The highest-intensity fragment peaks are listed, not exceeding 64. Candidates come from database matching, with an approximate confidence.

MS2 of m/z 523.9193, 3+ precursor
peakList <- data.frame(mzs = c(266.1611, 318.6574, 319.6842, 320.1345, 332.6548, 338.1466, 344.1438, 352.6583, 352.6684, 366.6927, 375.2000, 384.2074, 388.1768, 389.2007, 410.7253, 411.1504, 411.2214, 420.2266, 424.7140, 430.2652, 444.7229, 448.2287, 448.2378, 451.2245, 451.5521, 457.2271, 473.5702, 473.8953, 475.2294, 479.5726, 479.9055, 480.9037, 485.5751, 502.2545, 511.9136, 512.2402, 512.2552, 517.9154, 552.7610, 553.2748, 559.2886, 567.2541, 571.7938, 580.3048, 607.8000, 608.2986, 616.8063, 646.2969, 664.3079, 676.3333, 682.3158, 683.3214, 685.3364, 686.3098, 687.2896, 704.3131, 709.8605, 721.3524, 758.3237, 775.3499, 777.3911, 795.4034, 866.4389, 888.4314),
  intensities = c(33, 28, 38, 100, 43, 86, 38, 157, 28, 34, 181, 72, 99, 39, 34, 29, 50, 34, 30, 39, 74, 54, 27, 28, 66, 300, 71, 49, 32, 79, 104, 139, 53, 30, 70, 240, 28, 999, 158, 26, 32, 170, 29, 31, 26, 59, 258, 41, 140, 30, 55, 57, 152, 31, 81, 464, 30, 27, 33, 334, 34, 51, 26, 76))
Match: EAHKSEIAHRYND - almost certain
Molecular formula: C66H100N22O23
Calculated mass: 1568.7332 Da
Matched intensity: 75%
Cleavages seen: 10 of 12
Source protein: Albumin (Alb, P07724)
Location: 25-37
Stretches of unproven order: Y11-D13
Interpreted peaks:
517.92,parent-H2O 3+
704.31,y5
775.35,y6
457.23,y11 3+
616.81,y10 2+
567.25,y4
552.76,y9 2+
352.66,y5 2+
685.34,y11 2+
664.31,b6-H2O
480.90,y12 3+
320.13,b3-H2O
388.18,y6 2+
338.15,b3
687.29,y5-NH3
888.43,y7
444.72,y7 2+
608.30,y10-NH3 2+
682.32,b6
448.23,b4-H2O
795.40,b7
332.65,b6-H2O 2+
389.20,b7-H2O 2+
344.14,y5-NH3 2+
777.39,b7-H2O
758.32,y6-NH3
266.16,int. HK
686.31,y5-H2O
580.30,b10 2+
502.25,b9 2+
676.33,y11-H2O 2+
424.71,b8-H2O 2+
709.86,b12-H2O 2+
411.15,y3
571.79,b10-NH3 2+
866.44,b8
553.27,b5
607.80,y10-H2O 2+

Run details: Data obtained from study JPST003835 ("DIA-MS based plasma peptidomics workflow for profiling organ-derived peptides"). The analysed material came from Mus musculus. Conditions of this sample: material: plasma; extract: endogenous peptide extract. Data were acquired on peptides that had not been treated with a protease. The peptides were measured on timsTOF HT.